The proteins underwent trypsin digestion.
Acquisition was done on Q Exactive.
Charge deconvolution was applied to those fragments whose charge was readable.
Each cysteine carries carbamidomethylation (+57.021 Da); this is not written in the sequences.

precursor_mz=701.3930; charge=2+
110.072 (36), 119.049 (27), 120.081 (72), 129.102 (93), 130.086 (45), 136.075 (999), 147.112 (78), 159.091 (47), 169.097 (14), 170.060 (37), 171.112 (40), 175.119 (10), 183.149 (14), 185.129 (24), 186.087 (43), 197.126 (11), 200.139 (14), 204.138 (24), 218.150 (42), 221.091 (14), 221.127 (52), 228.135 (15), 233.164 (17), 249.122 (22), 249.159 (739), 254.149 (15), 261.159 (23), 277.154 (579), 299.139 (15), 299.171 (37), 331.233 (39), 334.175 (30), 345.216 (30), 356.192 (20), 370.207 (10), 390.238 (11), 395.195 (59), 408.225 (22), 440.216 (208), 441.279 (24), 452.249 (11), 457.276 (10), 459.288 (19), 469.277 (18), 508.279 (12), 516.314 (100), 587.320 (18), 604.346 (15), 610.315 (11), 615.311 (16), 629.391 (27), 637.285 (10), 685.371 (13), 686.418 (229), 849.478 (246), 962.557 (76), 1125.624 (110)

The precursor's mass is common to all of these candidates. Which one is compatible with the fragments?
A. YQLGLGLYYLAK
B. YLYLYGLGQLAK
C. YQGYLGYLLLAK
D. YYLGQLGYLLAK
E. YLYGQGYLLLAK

Choice B, YLYLYGLGQLAK.

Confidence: high
Peak identities:
  129.102 y1-H2O
  130.086 y1-NH3
  136.075 imm. Y
  147.112 y1
  171.112 internal GL
  185.129 internal LA
  186.087 internal GQ
  200.139 y2-H2O
  218.150 y2
  221.091 internal YG
  228.135 internal GLG
  249.159 a2
  277.154 b2
  299.171 internal LGQ
  331.233 y3
  334.175 internal LYG
  356.192 internal GLGQ
  370.207 internal GQLA
  390.238 internal LYL
  440.216 b3
  441.279 y4-H2O
  459.288 y4
  516.314 y5
  629.391 y6
  686.418 y7
  849.478 y8
  962.557 y9
  1125.624 y10